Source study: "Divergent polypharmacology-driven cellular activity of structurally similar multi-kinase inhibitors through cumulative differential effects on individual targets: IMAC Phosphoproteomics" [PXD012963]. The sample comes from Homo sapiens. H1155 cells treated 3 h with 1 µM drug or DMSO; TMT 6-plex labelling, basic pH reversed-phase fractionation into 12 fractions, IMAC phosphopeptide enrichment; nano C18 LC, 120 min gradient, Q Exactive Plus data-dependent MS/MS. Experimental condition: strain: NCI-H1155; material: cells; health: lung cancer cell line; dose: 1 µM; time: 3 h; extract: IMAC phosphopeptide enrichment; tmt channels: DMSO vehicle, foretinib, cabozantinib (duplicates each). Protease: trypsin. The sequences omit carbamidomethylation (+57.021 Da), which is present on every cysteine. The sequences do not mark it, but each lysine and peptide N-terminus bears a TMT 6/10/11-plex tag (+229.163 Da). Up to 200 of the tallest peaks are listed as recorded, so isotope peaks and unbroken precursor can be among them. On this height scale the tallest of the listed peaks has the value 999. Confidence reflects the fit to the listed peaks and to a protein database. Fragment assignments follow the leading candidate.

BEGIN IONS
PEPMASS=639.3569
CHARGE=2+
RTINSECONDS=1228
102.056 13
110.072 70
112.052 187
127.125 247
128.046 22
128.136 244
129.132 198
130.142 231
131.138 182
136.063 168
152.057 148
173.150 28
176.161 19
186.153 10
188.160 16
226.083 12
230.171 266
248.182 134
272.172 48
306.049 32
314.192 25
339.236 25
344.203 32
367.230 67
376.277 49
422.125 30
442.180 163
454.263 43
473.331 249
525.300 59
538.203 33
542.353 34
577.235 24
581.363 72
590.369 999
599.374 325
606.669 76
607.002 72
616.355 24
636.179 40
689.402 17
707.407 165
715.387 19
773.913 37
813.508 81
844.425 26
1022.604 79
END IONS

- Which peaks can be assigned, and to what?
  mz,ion
376.277,y(1)
473.331,y(2)
367.230,b(1)
454.263,b(2)
525.300,b(3)
542.353,y(3)-H3PO4
813.508,y(6)-H3PO4
707.407,b(5)-H3PO4
339.236,a(1)
590.369,precursor-H3PO4(2+)
110.072,Imm-H
230.171,intact tag
127.125,tag reporter
128.136,tag reporter
129.132,tag reporter
130.142,tag reporter
131.138,tag reporter

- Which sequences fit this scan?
  HSAIS[Phospho]PK - 99%

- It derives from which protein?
  Zinc finger CCCH domain-containing protein 8 (ZC3H8, Q8N5P1), residues 55 to 61.

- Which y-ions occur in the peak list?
  y1 and y2.

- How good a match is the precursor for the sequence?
  With a calculated m/z of 639.3546, the error comes to +3.6 ppm.